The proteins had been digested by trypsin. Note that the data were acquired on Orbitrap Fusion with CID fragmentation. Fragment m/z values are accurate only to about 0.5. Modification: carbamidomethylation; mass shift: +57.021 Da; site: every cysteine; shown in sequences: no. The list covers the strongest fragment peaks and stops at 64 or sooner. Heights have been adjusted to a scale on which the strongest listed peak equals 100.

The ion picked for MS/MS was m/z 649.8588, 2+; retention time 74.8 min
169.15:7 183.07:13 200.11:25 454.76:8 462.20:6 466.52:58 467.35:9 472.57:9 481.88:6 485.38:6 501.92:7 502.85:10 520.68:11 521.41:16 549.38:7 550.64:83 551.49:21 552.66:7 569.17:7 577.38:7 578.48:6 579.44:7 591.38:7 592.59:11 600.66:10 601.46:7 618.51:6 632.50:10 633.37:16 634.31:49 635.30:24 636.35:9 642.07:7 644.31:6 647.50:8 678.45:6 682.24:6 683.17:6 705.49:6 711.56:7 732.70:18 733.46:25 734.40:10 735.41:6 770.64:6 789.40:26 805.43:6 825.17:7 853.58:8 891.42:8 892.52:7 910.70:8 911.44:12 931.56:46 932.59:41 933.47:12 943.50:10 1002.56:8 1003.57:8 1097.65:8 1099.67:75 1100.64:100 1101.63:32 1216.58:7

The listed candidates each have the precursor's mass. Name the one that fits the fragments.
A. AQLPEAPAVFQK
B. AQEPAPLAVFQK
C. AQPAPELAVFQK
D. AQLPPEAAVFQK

Result: C, AQPAPELAVFQK. Matches (b and y ions) = 5 for A, 7 for B, 10 for C and 6 for D.

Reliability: secure, 99%
Explained peaks: b2-NH3 = 183.07 | b2 = 200.11 | y8(2+) = 466.52 | y9(2+) = 501.92 | y4 = 521.41 | y10(2+) = 550.64 | b6-NH3 = 577.38 | y6 = 705.49 | y8 = 931.56 | y9 = 1002.56 | y10 = 1099.67